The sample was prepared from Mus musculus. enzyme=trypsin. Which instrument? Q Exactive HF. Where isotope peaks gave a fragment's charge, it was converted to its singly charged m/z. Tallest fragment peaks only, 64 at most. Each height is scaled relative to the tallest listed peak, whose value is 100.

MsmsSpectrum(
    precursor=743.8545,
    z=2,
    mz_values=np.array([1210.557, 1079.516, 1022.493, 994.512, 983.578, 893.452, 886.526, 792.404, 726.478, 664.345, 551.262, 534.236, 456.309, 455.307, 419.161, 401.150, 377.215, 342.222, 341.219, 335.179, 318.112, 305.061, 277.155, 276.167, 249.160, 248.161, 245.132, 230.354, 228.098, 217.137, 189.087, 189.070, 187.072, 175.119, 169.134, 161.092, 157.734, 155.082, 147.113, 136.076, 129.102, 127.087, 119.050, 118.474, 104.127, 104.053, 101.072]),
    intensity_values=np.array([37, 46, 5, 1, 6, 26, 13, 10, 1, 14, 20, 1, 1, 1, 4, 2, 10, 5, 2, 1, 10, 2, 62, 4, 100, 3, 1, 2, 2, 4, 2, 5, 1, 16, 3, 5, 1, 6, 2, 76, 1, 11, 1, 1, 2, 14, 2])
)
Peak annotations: 175.12 is y1 +R, 276.17 is y2 +T, 377.22 is y3 +T, 551.26 is y4 +C[+71.0371], 664.35 is y5 +L, 792.40 is y6 +Q, 893.45 is y7 +T, 1022.49 is y8 +E, 1079.52 is y9 +G, 1210.56 is y10 +M, 277.16 is b2 +YL, 534.24 is y4-NH3, 249.16 is a2, 187.07 is internal GE, 189.07 is internal MG, 217.14 is internal LM-CO, 245.13 is internal LM, 318.11 is internal MGE, 419.16 is internal MGET, 101.07 is imm Q, 104.05 is imm M, 136.08 is imm Y
First choice: YLMGETQLC[+71.0371]TTR [90%]
PTMs: propionamide on C9
Formula: C62H103N17O21S2
Theoretical neutral mass: 1485.6956 Da
Intensity explained: 86%
Cleavages seen: 10 of 11
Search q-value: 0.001
Source protein: rRNA-processing protein UTP23 homolog (Utp23, Q9CX11)
Protein positions: 52-63
Observed mass: 1485.694 Da
Order taken from the database: Y1-L2